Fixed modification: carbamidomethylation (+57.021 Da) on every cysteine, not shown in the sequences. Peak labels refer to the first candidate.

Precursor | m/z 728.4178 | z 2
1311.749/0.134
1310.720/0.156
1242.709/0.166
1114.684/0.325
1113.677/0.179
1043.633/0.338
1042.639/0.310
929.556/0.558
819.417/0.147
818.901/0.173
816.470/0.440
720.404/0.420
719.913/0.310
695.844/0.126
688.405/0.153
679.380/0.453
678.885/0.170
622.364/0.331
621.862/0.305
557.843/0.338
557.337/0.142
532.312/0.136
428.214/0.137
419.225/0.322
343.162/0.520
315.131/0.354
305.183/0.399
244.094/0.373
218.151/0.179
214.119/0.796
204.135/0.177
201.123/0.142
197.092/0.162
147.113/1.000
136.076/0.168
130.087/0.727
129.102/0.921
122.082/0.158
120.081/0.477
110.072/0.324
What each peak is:
147.113	y1+ +K
218.151	y2+ +A
305.183	y3+ +S
419.225	y4+ +N
532.312	y5+ +I
688.405	y6+ +R
816.470	y7+ +Q
929.556	y8+ +L
1042.639	y9+ +L
1113.677	y10+ +A
557.337	y10++
1242.709	y11+ +E
621.862	y11++
678.885	y12++ +N
214.119	b2+ +VN
343.162	b3+ +E
129.102	y1-H2O+
130.087	y1-NH3+
201.123	y2-NH3+
197.092	b2-NH3+
622.364	b6-H2O+
719.913	precursor-NH3++
244.094	int. NE
315.131	int. NEA
428.214	int. NEAL
1043.633	y9+ iso1
Peptide matches:
1) VNEALLQRINSAK	firm, 99%
PTMs: none
Elemental formula: C62H110N20O20
Backbone bonds with an ion: 12 of 12
Protein: Aromatic-L-amino-acid decarboxylase (DDC, P20711)
Residues: 419-431
Protein's organism: Homo sapiens
Precursor neutral mass: 1454.821 Da
Order not shown by the fragments: none

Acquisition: Origin (species): Homo sapiens. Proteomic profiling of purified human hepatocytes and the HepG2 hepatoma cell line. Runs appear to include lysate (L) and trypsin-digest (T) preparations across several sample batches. Experimental condition: method: Q Exactive, LC-MS/MS. Proteins were subjected to digestion with trypsin. Fragmentation mode: HCD.